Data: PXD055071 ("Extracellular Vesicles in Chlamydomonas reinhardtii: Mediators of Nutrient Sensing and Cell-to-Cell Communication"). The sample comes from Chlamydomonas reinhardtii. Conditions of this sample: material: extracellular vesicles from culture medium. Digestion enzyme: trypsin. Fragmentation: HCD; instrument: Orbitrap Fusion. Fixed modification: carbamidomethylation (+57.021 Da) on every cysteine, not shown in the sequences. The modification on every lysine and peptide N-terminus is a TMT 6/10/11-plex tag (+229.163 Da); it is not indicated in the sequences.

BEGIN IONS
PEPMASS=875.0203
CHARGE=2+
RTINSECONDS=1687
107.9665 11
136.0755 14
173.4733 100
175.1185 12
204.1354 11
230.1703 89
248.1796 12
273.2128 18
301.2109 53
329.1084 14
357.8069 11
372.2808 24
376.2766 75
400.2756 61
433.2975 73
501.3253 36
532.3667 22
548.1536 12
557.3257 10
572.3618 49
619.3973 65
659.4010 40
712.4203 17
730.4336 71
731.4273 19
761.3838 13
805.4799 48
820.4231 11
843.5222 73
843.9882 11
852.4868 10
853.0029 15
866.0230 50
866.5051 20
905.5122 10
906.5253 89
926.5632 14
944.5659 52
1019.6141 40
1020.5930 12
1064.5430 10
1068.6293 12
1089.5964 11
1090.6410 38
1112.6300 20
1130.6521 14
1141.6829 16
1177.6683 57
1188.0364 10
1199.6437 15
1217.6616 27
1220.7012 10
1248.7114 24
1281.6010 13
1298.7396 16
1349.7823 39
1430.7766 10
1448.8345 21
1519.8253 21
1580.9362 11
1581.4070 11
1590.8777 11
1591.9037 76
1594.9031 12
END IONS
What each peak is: 230.1703 -> cleaved tag, 273.2128 -> a1+, 301.2109 -> b1+, 372.2808 -> a2+, 376.2766 -> y1+, 400.2756 -> b2+, 433.2975 -> y2+, 501.3253 -> b3+, 532.3667 -> y3+, 572.3618 -> b4+, 619.3973 -> y4+, 659.4010 -> b5+, 712.4203 -> b6-H2O+, 730.4336 -> b6+, 805.4799 -> y5+, 843.5222 -> b7+, 866.0230 -> precursor-H2O++, 866.5051 -> precursor-NH3++, 906.5253 -> y6+, 926.5632 -> b8-H2O+, 944.5659 -> b8+, 1019.6141 -> y7+, 1090.6410 -> y8+, 1112.6300 -> b9-H2O+, 1130.6521 -> b9+, 1177.6683 -> y9+, 1199.6437 -> b10-H2O+, 1217.6616 -> b10+, 1248.7114 -> y10+, 1298.7396 -> b11-H2O+, 1349.7823 -> y11+, 1448.8345 -> y12+
Sequences that fit: {"AVTASAITWSVGK": 0.99}
Matched intensity: 71%
Order not fixed by the main ion series: none